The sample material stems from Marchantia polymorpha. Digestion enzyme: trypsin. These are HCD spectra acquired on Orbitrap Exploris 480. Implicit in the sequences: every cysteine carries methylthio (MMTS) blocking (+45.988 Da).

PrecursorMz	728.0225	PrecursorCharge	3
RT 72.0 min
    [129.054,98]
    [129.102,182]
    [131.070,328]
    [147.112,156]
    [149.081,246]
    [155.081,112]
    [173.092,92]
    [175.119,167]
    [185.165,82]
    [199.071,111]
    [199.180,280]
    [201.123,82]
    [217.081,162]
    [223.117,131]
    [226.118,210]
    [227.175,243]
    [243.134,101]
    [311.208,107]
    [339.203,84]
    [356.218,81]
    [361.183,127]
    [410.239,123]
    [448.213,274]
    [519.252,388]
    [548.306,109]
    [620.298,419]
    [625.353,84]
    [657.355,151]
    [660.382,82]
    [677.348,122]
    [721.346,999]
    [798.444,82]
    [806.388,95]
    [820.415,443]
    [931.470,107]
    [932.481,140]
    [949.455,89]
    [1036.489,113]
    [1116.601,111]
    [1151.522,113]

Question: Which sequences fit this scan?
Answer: ILESTVESATDSEVTTASGER [fairly confident]

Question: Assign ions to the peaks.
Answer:
721.346: y(7)
820.415: y(8)
620.298: y(6)
519.252: y(5)
199.180: a(2)
448.213: y(4)
227.175: b(2)
175.119: y(1)
217.081: int ES
361.183: y(3)
1036.489: y(10)
1151.522: y(11)
155.081: int AT-H2O
199.071: int ES-H2O
243.134: int LE
173.092: int AT
949.455: y(9)
625.353: b(6)-H2O
201.123: int TV
356.218: b(3)

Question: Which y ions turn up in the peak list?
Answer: y1, y3, y4, y5, y6, y7, y8, y9, y10 and y11.

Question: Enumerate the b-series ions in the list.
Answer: b2 and b3.

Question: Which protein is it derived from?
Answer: FAD/NAD(P)-binding domain-containing protein (AXG93_3833s1250, A0A176VN79), residues 71 to 91.